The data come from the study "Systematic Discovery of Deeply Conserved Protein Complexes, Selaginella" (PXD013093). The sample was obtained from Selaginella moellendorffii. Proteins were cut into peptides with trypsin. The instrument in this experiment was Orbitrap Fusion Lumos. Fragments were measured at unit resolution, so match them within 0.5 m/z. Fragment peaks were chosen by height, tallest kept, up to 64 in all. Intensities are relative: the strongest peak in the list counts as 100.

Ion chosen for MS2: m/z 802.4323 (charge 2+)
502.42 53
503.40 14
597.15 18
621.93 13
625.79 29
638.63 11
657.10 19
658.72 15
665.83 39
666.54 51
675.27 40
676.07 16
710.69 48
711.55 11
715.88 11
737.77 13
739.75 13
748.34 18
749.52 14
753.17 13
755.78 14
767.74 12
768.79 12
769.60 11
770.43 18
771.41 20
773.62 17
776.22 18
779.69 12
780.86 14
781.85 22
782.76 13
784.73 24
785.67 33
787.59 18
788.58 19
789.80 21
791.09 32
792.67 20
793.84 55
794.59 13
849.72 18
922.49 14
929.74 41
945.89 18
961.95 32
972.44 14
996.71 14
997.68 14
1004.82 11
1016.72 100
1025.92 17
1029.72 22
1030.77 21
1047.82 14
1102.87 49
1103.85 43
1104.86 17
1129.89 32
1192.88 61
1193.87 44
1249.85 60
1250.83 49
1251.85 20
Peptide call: AIAVGPVFTM(+15.99)VPGSNK
Estimated confidence: firm
PTMs: oxidation on M10 | Elemental formula: C72H118N18O21S | Monoisotopic mass: 1602.8440 Da | Mass error: +3.8 ppm | Intensity explained: 38% | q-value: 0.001 | From protein: Uncharacterized protein (SELMODRAFT_143651, D8R4L6) | Residues: 151-166 | Taxon: Selaginella moellendorffii
Identified fragments:
- 502.42: y5
- 503.40: y5 M+1
- 597.15: y11(2+)
- 625.79: y12(2+)
- 675.27: y13(2+)
- 710.69: y14(2+)
- 755.78: b8
- 793.84: precursor-H2O(2+)
- 849.72: y8
- 996.71: y9
- 1102.87: b11
- 1103.85: b11 M+1
- 1192.88: y11
- 1193.87: y11 M+1
- 1249.85: y12
- 1250.83: y12 M+1